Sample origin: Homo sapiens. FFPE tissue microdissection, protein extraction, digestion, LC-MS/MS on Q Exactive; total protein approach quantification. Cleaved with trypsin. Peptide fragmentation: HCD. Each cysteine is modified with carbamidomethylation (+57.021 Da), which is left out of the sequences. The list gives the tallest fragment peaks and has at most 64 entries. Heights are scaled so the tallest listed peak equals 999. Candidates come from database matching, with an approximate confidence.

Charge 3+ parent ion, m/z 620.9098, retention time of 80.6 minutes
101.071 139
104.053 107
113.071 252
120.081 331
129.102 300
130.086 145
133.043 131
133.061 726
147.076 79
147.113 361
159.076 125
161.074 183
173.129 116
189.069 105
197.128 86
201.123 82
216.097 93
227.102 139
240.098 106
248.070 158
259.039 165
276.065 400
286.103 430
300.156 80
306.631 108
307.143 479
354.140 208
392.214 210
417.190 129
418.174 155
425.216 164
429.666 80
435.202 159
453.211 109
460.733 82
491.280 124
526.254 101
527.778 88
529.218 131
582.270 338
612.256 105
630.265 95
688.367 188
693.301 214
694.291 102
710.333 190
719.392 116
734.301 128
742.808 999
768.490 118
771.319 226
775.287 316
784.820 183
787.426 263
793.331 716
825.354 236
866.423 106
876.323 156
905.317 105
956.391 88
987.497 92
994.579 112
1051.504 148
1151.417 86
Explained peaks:
147.113 → y(1) +K
307.143 → y(2) +C
435.202 → y(3) +Q
582.270 → y(4) +F
710.333 → y(5) +Q
825.354 → y(6) +D
956.391 → y(7) +M
742.808 → y(11)^2
793.331 → y(12)^2 +T
276.065 → b(2) +DC
630.265 → b(5) +TPR
905.317 → b(7) +CD
129.102 → y(1)-H2O
130.086 → y(1)-NH3
417.190 → y(3)-H2O
418.174 → y(3)-NH3
693.301 → y(5)-NH3
734.301 → y(11)-NH3^2
784.820 → y(12)-NH3^2
612.256 → b(5)-H2O
306.631 → b(5)-H2O^2
248.070 → a(2)
529.218 → PRCD internal
775.287 → PRCDMD internal
101.071 → Q immonium
104.053 → M immonium
120.081 → F immonium
133.043 → C(cam) immonium
Leading candidate: DCTPRCDMDQFQCK
Confidence in the match: 99%
Modified residues: only the fixed ones
Formula: C72H113N23O27S4
Theoretical neutral mass: 1859.7059 Da
Mass error: +0.9 ppm
Intensity explained: 55%
Backbone bonds with an ion: 10 of 13
Protein match: Prolow-density lipoprotein receptor-related protein 1 (LRP1, Q07954)
Measured neutral mass: 1859.708 Da
Residues the ladder does not order: D1-C2, P4-R5, C6-D7